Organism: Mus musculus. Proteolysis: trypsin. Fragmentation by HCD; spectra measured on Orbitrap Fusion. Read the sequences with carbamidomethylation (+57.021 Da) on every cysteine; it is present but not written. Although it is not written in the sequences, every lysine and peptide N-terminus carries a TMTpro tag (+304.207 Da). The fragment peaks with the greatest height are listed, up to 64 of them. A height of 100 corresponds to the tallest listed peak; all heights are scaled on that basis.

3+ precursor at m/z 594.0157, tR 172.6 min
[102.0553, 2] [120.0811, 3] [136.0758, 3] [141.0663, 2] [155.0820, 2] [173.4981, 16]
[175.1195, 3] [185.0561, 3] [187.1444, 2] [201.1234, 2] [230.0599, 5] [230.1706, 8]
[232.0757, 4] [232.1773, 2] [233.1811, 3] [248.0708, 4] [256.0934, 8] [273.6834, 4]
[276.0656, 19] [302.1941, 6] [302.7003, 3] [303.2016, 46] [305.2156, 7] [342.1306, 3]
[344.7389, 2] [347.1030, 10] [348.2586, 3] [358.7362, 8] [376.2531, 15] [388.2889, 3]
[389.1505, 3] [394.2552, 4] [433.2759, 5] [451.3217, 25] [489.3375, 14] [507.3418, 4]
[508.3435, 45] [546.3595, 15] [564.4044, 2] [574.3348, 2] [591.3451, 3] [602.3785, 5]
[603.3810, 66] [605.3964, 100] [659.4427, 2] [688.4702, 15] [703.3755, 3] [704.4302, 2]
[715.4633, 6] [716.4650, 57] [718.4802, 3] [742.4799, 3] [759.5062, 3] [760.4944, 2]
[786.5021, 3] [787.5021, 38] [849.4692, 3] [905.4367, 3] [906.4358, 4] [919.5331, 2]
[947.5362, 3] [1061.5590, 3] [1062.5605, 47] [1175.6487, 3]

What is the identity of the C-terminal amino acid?
Lysine, K.

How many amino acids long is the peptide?
12 residues.

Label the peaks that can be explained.
451.3217,y1
508.3435,y2
605.3964,y3
303.2016,y3++
718.4802,y4
376.2531,b1
489.3375,b2
546.3595,b3
603.3810,b4
716.4650,b5
787.5021,b6
947.5362,b7
1062.5605,b8
1175.6487,b9
348.2586,a1
688.4702,a5
759.5062,a6
919.5331,a7
155.0820,PG internal
232.0757,AC internal
248.0708,CD-CO internal
276.0656,CD internal
347.1030,ACD internal
389.1505,CDL internal
305.2156,cleaved tag

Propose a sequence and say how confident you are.
- ALGGLACDLPGK (confidence 99%)

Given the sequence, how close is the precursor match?
Since the calculated m/z is 594.0143, the error works out to +2.4 ppm.

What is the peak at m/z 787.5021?
Identity of m/z 787.5021: b6 - the first 6 residues (ALGGLA), charge 1+.